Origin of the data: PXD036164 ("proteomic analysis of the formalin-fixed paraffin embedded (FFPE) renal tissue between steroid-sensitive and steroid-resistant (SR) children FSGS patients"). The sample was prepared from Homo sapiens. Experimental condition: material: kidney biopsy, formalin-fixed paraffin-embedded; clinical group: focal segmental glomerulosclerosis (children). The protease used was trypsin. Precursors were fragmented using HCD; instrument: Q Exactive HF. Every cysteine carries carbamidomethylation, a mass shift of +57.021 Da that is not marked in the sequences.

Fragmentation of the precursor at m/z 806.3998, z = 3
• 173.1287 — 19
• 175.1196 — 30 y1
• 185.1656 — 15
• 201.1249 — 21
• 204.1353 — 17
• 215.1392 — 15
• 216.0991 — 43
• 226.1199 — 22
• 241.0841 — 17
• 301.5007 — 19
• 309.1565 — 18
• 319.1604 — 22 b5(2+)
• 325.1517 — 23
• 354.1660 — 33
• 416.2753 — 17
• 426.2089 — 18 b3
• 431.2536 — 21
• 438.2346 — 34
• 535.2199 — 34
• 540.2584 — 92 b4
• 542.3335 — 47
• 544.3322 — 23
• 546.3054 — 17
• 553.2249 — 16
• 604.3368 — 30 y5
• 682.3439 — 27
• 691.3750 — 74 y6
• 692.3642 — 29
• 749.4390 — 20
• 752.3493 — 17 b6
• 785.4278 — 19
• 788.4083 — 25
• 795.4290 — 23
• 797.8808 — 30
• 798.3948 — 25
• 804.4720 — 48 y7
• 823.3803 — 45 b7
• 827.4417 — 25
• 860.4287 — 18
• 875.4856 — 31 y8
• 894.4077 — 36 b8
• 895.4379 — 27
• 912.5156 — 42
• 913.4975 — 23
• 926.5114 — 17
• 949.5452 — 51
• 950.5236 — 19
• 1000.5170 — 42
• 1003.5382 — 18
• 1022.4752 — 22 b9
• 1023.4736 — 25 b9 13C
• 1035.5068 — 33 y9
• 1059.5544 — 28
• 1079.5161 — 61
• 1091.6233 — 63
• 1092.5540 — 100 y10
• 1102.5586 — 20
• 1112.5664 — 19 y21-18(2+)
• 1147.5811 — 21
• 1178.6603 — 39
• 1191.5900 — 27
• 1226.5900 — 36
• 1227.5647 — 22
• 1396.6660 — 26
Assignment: [Formyl]-FLHNPDAAQGFVGCALSSTIQR (leaning, 80%)
Precursor neutral mass: 2416.178 Da